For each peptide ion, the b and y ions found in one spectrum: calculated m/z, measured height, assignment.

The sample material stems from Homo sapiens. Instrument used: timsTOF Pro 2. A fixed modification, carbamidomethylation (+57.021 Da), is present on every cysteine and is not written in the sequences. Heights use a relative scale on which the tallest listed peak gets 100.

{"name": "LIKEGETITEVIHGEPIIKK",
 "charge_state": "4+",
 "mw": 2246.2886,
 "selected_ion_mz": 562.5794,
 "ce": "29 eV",
 "mz_values": [355.270,388.292,461.279,501.376,517.821,567.356,598.429,631.877,682.401,738.943,771.425,784.493,1034.636],
 "intensity_values": [58,54,48,39,31,100,61,45,29,36,42,70,33],
 "assignment": ["b3","y3","y8^2+","y4","y9^2+","y10^2+","y5","y11^2+","y12^2+","y13^2+","b7","y7","y9"]}

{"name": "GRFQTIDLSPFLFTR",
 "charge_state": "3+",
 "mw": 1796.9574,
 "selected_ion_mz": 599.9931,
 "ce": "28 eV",
 "mz_values": [423.235,536.319,590.305,683.388,703.389,780.440,818.416,1018.532,1095.583],
 "intensity_values": [43,30,16,20,36,100,16,17,99],
 "assignment": ["y3","y4","b5","y5","b6","y6","b7","b9","y9"]}

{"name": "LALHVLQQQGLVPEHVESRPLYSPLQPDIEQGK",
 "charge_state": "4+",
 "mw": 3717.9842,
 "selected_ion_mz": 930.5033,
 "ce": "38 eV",
 "mz_values": [332.193,435.271,461.235,516.303,534.340,544.814,562.801,574.320,601.356,647.424,650.890,775.482,786.399,903.541,914.484,979.005,1028.539,1031.600,1088.621,1097.069,1173.158,1210.116,1211.627,1300.774,1344.703,1584.827],
 "intensity_values": [62,68,71,43,16,51,56,16,49,33,41,38,60,49,35,67,100,17,63,43,35,100,19,16,40,35],
 "assignment": ["y3","b4","y4","b9^2+","b5","b10^2+","y10^2+","y5","b11^2+","b6","b12^2+","b7","y7","b8","y16^2+","y17^2+","y18^2+","b9","b10","y19^2+","b21^2+","y21^2+","y11","b12","y24^2+","y14"]}

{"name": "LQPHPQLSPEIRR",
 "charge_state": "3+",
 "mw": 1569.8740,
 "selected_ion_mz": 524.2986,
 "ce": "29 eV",
 "mz_values": [335.703,351.190,379.219,407.732,435.761,476.262,548.317,573.314,616.847,665.373,670.399,870.516,1095.627],
 "intensity_values": [37,48,35,13,13,93,100,12,55,40,43,62,12],
 "assignment": ["y5^2+","b6^2+","y6^2+","b7^2+","y7^2+","b4","y9^2+","b5","y10^2+","y11^2+","y5","y7","y9"]}

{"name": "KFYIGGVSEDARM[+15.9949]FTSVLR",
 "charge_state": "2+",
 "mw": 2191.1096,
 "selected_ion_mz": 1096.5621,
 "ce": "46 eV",
 "mz_values": [666.361,981.504,1096.531,1096.593,1211.620,1340.663,1526.763],
 "intensity_values": [50,100,30,27,58,30,95],
 "assignment": ["b6","b9","b10","y9","y10","y11","y13"]}

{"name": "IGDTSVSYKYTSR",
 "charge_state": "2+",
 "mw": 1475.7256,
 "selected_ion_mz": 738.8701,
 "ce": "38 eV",
 "mz_values": [262.151,286.140,363.199,387.187,474.219,526.262,573.288,654.357,660.320,817.420,904.452,1003.521,1090.553,1114.542,1191.600,1306.627,1363.649],
 "intensity_values": [15,23,12,22,3,100,4,19,6,16,27,21,9,3,7,10,7],
 "assignment": ["y2","b3","y3","b4","b5","y4","b6","y5","b7","y6","y7","y8","y9","b10","y10","y11","y12"]}